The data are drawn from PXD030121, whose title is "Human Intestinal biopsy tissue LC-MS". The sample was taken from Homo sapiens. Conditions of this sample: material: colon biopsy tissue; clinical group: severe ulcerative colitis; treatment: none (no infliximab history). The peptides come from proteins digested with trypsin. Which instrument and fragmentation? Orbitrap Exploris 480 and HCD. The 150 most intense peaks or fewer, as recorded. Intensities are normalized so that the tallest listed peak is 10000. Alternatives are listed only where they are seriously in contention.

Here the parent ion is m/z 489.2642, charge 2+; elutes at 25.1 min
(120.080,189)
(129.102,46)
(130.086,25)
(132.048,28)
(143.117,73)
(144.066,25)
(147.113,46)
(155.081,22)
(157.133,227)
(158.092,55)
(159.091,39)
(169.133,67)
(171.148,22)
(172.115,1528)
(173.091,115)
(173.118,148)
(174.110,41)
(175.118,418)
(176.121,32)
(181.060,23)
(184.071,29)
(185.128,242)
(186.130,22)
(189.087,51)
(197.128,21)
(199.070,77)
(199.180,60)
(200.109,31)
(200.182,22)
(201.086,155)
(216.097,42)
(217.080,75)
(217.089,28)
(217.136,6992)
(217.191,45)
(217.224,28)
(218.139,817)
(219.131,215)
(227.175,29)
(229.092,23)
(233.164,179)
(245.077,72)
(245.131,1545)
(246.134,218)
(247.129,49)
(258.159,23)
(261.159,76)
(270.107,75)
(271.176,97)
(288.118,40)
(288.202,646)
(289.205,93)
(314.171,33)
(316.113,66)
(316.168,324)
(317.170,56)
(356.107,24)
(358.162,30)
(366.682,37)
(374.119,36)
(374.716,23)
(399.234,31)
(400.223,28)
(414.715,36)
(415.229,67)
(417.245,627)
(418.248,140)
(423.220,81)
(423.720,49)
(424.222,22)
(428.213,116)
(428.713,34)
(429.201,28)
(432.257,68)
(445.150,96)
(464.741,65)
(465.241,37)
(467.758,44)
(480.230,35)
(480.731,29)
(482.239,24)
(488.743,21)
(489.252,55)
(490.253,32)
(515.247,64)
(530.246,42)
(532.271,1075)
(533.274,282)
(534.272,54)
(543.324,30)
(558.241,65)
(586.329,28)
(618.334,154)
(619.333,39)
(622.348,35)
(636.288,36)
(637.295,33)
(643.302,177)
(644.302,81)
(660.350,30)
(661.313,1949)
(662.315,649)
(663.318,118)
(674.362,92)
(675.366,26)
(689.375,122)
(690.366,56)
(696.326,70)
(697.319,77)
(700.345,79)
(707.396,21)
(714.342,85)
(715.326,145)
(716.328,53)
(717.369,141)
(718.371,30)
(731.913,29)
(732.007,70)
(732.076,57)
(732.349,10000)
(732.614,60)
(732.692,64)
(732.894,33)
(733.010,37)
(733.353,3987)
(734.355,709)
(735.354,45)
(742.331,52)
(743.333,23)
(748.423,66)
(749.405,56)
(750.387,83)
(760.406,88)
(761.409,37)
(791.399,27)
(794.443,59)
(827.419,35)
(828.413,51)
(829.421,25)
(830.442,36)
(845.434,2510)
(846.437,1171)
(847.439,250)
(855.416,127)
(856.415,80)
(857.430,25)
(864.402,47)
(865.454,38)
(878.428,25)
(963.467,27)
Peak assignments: no ion series assigned
Proposed peptides: unidentified